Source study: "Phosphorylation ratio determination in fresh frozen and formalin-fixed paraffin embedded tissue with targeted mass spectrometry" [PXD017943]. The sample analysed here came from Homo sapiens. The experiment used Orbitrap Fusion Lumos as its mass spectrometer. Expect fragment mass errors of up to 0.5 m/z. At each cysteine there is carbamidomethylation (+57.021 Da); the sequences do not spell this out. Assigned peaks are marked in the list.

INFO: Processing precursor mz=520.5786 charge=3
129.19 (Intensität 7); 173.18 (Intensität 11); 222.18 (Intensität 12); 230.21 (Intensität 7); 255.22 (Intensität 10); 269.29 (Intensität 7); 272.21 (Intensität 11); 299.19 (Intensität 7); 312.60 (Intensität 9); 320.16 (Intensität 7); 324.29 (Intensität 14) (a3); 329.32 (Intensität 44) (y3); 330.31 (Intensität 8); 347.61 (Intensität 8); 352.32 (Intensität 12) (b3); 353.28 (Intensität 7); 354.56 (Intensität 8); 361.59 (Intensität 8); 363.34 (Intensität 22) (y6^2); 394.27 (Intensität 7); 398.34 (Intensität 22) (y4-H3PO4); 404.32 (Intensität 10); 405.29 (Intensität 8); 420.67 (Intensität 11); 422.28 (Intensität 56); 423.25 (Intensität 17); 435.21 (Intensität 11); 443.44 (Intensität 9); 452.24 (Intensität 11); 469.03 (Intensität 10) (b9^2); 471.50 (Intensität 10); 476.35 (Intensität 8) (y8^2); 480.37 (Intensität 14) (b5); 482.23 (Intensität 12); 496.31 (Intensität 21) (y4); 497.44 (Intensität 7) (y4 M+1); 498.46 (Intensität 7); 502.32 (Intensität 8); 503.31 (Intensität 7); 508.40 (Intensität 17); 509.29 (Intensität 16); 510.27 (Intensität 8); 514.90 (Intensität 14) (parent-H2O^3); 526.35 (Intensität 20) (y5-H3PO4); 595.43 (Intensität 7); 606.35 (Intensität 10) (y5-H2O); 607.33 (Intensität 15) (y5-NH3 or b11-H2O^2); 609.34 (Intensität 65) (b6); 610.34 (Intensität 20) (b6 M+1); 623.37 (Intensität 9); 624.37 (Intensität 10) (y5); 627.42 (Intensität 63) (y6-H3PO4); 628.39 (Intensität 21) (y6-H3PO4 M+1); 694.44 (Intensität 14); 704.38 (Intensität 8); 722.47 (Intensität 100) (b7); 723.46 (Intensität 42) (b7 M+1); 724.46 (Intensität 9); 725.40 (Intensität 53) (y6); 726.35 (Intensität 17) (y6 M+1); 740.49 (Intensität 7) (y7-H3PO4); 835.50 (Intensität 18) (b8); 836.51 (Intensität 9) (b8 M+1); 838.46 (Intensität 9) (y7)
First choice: VDHGAEIITQS[+79.9663]PGR
Reliability: highly likely, 90%
Not ruled out: VHSSPVSSPSVS[+79.9663]GPR (less likely, 5%)
Modified residues: phosphorylation on S11
Explained intensity: 62%
Order taken from the database: V1-H3, G4-A5, P12-R14